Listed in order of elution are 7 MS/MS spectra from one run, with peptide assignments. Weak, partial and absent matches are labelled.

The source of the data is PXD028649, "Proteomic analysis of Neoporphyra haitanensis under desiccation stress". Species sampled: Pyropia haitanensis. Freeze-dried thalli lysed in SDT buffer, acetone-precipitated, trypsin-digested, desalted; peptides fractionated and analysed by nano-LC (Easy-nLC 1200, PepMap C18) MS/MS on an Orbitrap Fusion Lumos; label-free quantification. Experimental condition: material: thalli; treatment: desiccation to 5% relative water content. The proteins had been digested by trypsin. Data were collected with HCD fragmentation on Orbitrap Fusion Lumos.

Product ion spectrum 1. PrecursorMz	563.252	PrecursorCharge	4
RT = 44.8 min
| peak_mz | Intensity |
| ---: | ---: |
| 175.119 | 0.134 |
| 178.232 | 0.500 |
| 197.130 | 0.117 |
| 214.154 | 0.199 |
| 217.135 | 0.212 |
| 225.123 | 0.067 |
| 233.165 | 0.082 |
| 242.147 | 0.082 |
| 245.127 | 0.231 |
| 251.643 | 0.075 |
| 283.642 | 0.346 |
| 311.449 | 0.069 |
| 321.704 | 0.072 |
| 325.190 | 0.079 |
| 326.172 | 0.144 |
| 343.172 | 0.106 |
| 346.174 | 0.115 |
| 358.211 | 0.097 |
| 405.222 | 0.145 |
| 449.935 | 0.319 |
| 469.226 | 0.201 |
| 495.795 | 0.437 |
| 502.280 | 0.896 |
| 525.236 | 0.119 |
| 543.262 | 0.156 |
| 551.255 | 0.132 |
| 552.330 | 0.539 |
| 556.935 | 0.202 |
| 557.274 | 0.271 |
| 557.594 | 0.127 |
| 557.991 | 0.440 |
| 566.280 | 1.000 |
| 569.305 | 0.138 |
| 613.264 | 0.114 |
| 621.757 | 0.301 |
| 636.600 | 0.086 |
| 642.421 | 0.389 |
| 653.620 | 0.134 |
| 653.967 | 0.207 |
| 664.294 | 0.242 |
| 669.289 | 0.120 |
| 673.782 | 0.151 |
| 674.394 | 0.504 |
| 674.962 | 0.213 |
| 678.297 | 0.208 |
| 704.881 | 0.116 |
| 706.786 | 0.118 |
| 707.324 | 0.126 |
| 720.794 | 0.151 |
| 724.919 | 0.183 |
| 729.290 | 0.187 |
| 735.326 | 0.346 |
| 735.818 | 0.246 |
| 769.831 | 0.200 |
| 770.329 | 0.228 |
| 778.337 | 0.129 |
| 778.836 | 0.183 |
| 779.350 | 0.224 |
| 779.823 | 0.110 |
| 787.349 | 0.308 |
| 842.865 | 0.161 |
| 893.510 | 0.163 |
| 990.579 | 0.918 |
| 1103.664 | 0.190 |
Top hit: GGLDFLKDDENINSQPFM[Oxidation]R plus a calcium ion in place of two protons (+37.947 Da), site not determined
Assignment confidence: 40%
Close rivals: other (confidence 60%)
Fragment assignments: y4+ at 566.280 | y4-CH4SO+ at 502.280 | b13++ at 735.326 | y4++ at 283.642 | b11++ at 621.757 | b14-NH3++ at 770.329 | y16+++ at 674.962 | b12++ at 678.297 | y3+ at 469.226 | b14-H2O++ at 769.831 | b14++ at 778.836 | b15++ at 842.865 | y1+ at 175.119 | b12-H2O++ at 669.289 | y4-CH4SO++ at 251.643

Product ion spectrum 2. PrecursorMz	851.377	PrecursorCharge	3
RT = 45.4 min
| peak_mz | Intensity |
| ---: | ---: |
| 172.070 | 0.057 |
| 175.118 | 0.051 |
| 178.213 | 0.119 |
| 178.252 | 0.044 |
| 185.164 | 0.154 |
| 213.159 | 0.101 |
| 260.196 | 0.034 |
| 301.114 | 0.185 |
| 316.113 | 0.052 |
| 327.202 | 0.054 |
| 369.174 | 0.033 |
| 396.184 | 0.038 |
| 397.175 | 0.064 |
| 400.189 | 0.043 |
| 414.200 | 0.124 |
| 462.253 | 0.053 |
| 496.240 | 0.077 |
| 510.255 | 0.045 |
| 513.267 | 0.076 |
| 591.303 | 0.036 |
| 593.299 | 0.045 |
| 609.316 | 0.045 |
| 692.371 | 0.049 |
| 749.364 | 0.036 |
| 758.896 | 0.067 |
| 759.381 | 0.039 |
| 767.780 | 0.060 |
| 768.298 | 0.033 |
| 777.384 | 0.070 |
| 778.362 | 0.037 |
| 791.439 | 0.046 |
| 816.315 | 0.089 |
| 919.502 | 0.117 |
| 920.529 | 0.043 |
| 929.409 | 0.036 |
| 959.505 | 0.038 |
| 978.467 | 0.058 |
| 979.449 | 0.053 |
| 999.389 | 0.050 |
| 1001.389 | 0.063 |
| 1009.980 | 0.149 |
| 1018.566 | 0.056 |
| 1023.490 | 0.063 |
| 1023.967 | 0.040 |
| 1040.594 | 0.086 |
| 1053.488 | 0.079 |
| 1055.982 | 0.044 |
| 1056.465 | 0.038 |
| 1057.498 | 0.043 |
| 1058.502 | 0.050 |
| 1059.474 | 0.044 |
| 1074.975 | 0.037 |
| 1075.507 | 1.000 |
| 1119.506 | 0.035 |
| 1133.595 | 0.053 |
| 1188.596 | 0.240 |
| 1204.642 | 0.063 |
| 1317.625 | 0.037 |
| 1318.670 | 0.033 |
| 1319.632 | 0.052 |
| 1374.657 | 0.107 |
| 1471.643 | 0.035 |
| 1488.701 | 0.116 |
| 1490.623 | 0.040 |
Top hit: EADMSPGSAMPHDADVGAVVVGFDR, carrying a sodium ion in place of a proton (+21.982 Da) at an undetermined site
Assignment confidence: 40%
Close rivals: other (confidence 60%)
Fragment assignments: y20++ at 1009.980 | y9+ at 919.502 | y21++ at 1053.488 | y12+ at 1204.642 | b15++ at 767.780 | y10+ at 1018.566 | y11+ at 1133.595 | b3+ at 316.113 | y1+ at 175.118 | y6+ at 692.371 | y7+ at 791.439 | y5+ at 593.299

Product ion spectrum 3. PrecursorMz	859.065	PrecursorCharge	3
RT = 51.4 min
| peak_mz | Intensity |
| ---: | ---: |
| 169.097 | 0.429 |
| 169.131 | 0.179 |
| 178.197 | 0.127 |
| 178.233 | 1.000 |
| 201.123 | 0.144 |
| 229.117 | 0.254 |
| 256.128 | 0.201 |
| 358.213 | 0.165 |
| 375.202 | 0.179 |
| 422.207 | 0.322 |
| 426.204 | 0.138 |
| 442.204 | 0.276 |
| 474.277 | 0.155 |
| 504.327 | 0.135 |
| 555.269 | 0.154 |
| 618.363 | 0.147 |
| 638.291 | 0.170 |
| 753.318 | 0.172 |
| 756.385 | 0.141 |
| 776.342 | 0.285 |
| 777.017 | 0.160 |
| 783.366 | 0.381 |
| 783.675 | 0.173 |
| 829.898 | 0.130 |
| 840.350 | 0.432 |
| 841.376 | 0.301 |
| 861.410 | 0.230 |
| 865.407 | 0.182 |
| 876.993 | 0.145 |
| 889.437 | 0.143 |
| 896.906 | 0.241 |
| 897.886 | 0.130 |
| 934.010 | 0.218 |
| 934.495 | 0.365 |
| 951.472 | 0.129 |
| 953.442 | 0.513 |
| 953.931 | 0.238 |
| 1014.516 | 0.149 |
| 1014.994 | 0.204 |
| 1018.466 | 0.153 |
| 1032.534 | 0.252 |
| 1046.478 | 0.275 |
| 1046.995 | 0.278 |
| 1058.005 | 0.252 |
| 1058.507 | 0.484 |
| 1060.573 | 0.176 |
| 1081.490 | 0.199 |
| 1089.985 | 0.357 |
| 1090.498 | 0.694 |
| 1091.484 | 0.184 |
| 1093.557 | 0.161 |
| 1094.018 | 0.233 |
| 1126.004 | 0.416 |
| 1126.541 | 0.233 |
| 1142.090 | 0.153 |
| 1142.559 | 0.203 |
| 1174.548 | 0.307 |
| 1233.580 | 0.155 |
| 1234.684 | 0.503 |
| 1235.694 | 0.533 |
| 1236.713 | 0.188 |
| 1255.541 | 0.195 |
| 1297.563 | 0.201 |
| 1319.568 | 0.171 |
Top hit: IDPASGEIAGVFVSEQLSDTDM[Oxidation]GAK and a sodium ion in place of a proton (+21.982 Da), position not fixed by the fragments
Assignment confidence: 40%
Close rivals: other (confidence 60%)
Fragment assignments: y9+ at 953.442 | y21-CH4SO++ isotope at 1058.507 | y8+ at 840.350 | y21++ at 1089.985 | y4+ at 422.207 | y8-CH4SO+ at 776.342 | y20++ at 1046.478 | b2+ at 229.117 | y21-CH4SO++ at 1058.005 | y17++ at 896.906 | y10+ at 1081.490 | y12-CH4SO+ at 1255.541 | y7+ at 753.318 | y6+ at 638.291 | y4-CH4SO+ at 358.213 | a2+ at 201.123

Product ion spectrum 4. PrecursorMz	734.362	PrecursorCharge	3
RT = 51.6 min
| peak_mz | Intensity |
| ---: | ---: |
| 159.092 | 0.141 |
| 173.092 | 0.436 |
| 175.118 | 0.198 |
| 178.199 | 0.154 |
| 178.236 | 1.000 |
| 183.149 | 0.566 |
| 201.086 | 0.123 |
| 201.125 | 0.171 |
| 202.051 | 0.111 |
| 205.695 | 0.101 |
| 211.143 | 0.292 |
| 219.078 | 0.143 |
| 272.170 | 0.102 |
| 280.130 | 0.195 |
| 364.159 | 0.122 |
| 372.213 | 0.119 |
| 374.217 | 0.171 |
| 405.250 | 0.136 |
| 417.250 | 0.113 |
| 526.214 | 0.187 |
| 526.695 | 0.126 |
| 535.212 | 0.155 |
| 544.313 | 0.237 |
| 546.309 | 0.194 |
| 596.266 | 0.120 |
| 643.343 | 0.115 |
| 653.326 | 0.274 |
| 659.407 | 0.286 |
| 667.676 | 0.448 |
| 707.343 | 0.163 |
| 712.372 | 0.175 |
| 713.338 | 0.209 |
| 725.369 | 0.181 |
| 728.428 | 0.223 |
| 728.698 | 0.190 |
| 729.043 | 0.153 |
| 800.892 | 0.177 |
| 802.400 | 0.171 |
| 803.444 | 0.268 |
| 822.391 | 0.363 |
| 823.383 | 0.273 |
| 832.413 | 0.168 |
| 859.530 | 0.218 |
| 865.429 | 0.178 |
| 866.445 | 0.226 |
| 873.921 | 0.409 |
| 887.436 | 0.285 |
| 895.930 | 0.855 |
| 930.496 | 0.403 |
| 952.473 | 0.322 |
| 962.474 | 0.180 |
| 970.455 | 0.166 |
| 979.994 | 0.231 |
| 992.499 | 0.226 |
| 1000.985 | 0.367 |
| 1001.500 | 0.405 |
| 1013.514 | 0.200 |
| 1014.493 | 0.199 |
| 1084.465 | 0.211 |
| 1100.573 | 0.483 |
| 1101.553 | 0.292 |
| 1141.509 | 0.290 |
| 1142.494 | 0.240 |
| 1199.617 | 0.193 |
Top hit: EAPLFTEQDTTASILQTGIK with a calcium ion in place of two protons (+37.947 Da); the site is not settled
Assignment confidence: 40%
Close rivals: other (confidence 60%)
Fragment assignments: y16++ at 895.930 | a2+ at 173.092 | y18++ at 1000.985 | y15++ at 822.391 | y17++ at 952.473 | y6+ at 659.407 | y18-NH3++ at 992.499 | y8+ at 859.530 | b3-H2O+ at 280.130 | precursor-NH3+++ at 728.698 | y4-NH3++ at 201.125 | y13++ at 707.343 | b2+ at 201.086

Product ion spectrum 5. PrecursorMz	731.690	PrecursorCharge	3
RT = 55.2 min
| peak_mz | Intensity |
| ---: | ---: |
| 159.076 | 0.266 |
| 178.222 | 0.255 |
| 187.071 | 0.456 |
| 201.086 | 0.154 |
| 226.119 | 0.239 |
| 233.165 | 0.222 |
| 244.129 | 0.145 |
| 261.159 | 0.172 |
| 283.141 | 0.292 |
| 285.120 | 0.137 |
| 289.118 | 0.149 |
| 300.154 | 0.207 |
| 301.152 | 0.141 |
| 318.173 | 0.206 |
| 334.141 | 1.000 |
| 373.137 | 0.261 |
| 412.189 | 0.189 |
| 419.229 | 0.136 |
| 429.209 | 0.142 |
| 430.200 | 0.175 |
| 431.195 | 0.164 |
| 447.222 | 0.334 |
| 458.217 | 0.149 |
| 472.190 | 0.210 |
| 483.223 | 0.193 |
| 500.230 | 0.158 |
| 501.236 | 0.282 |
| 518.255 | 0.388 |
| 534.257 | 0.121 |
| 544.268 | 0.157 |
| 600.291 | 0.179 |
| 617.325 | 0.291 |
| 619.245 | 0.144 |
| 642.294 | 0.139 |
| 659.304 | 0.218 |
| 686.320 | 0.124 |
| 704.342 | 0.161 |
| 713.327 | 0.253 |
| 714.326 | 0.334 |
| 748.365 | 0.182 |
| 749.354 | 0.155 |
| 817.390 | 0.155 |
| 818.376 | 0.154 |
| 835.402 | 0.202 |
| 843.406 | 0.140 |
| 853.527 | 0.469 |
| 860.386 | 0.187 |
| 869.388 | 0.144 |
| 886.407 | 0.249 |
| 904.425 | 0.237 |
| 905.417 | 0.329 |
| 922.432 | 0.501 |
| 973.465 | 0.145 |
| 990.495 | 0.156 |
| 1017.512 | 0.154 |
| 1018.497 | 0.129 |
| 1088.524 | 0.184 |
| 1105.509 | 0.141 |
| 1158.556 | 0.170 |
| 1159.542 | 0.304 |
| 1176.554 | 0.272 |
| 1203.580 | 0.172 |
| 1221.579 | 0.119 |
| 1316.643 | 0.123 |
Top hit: unassigned

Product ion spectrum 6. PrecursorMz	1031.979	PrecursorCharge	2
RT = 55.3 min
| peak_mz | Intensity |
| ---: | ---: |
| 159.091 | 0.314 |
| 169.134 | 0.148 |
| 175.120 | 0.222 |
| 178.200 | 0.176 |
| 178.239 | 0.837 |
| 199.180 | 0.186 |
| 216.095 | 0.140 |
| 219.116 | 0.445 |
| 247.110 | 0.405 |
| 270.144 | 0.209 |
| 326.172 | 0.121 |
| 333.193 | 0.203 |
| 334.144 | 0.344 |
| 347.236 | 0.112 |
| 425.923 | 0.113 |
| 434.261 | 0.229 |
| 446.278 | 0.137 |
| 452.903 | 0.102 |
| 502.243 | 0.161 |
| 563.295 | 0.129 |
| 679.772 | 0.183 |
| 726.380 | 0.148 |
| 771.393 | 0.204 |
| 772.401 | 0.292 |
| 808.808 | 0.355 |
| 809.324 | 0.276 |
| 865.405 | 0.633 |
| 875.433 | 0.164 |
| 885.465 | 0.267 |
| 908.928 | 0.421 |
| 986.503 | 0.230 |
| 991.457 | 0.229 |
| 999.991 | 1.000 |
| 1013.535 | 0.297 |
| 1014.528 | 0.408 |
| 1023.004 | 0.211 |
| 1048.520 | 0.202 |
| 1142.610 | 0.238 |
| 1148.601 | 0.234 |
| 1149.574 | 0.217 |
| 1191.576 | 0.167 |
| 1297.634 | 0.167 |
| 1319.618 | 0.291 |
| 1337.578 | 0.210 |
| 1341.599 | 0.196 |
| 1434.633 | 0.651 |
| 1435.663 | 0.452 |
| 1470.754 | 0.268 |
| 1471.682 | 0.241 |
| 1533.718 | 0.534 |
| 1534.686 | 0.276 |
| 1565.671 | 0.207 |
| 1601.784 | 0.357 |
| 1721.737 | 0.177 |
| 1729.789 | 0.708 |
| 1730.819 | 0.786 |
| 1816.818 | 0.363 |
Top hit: M[Oxidation]VSPVVDEIAEEYESSIK with a sodium ion in place of a proton (+21.982 Da) (unlocalised)
Assignment confidence: 90%
Fragment assignments: y15+ at 1729.789 | y12+ at 1434.633 | y15++ at 865.405 | y13+ at 1533.718 | a2+ at 219.116 | y16++ at 908.928 | b2+ at 247.110 | y16+ at 1816.818 | b3+ at 334.144 | y11+ at 1319.618 | b9+ at 986.503 | y4+ at 434.261 | b12+ at 1337.578 | b3-CH4SO+ at 270.144 | y6+ at 726.380 | y5+ at 563.295

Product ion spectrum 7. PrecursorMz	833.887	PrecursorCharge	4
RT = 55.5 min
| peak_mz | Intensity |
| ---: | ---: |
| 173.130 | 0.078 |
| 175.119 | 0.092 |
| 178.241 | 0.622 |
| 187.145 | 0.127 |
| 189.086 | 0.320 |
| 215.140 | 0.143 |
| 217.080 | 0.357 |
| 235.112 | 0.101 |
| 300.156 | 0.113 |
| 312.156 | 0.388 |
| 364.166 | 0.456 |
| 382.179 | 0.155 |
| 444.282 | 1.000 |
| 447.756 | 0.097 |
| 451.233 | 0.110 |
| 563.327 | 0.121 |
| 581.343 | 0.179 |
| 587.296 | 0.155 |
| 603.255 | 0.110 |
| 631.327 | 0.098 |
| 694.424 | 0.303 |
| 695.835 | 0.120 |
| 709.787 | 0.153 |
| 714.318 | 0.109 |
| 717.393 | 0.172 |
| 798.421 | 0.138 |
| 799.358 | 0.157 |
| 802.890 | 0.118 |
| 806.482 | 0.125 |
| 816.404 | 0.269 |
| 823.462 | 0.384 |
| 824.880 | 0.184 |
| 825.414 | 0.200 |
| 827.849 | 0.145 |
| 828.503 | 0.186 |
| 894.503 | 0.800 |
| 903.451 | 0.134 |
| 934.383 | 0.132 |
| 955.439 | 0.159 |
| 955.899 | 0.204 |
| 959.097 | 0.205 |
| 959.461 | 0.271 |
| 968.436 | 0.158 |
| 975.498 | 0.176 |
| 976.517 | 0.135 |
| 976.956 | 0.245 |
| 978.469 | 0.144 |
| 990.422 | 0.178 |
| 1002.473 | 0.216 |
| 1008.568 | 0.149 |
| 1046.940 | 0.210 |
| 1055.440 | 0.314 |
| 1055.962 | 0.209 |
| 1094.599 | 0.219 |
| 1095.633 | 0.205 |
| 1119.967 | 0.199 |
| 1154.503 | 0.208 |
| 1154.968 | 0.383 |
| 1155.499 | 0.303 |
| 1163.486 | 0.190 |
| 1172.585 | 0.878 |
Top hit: DTIEGLVDYMKDPTSYDGAESIAELHPSIK with a calcium ion in place of two protons (+37.947 Da); the site is not settled
Assignment confidence: 40%
Close rivals: other (confidence 60%)
Fragment assignments: y4+ at 444.282 | y8+ at 894.503 | b3-H2O+ at 312.156 | y7+ at 823.462 | b21-NH3++ at 1154.968 | b2+ at 217.080 | a2+ at 189.086 | b19++ at 1055.440 | y21-NH3++ at 1155.499 | y6+ at 694.424 | y18++ at 976.956 | y10+ at 1094.599 | b19-NH3++ at 1046.940 | b8-H2O+ at 825.414 | b20++ at 1119.967 | b21++ at 1163.486 | b15-NH3++ at 824.880 | y5+ at 581.343 | y18-NH3++ at 968.436 | internal-TI at 215.140 | internal-TI-CO at 187.145 | y5-H2O+ at 563.327 | internal-IEG at 300.156 | internal-AELH at 451.233 | y8++ at 447.756